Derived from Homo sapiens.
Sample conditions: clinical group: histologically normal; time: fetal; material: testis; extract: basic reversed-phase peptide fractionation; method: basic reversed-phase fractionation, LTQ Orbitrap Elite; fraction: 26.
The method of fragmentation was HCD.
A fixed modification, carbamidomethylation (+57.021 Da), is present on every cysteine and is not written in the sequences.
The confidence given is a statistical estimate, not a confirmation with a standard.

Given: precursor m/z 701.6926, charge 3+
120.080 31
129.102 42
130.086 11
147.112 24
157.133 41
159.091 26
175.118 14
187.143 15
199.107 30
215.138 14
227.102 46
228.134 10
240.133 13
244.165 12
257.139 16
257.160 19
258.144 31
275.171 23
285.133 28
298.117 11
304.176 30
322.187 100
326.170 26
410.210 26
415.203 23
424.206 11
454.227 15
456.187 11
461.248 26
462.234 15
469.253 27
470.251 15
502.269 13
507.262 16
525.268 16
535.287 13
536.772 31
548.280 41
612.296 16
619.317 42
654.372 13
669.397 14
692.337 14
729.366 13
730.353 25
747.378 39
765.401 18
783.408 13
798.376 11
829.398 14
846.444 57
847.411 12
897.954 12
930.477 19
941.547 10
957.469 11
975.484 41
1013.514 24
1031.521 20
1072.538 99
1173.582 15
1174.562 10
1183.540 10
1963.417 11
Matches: {"AIHFGKEFTPEVQASWQK": "confident"}
Monoisotopic mass: 2102.0585 Da
Error: -1.2 ppm
Precursor neutral mass: 2102.056 Da
Fragment ions: 147.112 y1 | 275.171 y2 | 461.248 y3 | 548.280 y4 | 619.317 y5 | 747.378 y6 | 846.444 y7 | 975.484 y8 | 1072.538 y9 | 536.772 y9²⁺ | 1173.582 y10 | 322.187 b3 | 469.253 b4 | 654.372 b6 | 783.408 b7 | 930.477 b8 | 1031.521 b9 | 129.102 y1-H2O | 130.086 y1-NH3 | 257.160 y2-H2O | 258.144 y2-NH3 | 729.366 y6-H2O | 730.353 y6-NH3 | 957.469 y8-H2O | 304.176 b3-H2O | 765.401 b7-H2O | 1013.514 b9-H2O | 507.262 b9-H2O²⁺ | 157.133 a2 | 199.107 int. TP | 227.102 int. PE | 228.134 int. VQ | 257.139 int. HF-CO | 285.133 int. HF | 326.170 int. PEV | 454.227 int. PEVQ | 462.234 int. FGKE | 470.251 int. HFGK | 525.268 int. PEVQA | 612.296 int. PEVQAS | 120.080 imm. F | 159.091 imm. W